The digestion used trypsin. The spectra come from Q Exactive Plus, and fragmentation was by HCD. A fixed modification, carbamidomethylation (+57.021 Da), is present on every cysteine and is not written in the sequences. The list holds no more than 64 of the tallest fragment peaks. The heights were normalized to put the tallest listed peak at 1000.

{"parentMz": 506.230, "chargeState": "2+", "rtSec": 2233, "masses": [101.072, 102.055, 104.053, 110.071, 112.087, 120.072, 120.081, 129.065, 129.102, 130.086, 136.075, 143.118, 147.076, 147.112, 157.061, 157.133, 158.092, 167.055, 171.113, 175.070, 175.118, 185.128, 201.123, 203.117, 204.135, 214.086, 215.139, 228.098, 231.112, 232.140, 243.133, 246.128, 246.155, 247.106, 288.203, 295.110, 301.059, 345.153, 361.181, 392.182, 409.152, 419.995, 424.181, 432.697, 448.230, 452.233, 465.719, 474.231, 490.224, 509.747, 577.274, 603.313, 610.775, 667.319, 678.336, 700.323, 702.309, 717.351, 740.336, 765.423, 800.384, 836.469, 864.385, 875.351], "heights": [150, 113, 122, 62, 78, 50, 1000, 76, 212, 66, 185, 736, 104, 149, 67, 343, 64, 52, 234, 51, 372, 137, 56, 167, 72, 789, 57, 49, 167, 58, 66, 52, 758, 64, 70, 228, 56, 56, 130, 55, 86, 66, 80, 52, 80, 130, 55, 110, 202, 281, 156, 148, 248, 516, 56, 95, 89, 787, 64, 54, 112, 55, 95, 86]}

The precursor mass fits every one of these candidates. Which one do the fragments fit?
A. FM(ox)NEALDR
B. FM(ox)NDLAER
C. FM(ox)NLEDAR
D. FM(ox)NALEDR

The answer is C.

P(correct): 99%
Identified fragments:
120.081 immonium F
717.351 y6
246.155 y2
175.118 y1
295.110 b2
490.224 y4
231.112 b2-CH4SO
603.313 y5
361.181 y3
104.053 immonium M
102.055 immonium E
800.384 y7-CH4SO
474.231 precursor-CH4SO++
700.323 y6-NH3
864.385 y7
702.309 b6-CH4SO
409.152 b3
424.181 y7-NH3++
112.087 immonium R-NH3
158.092 y1-NH3
345.153 b3-CH4SO
432.697 y7++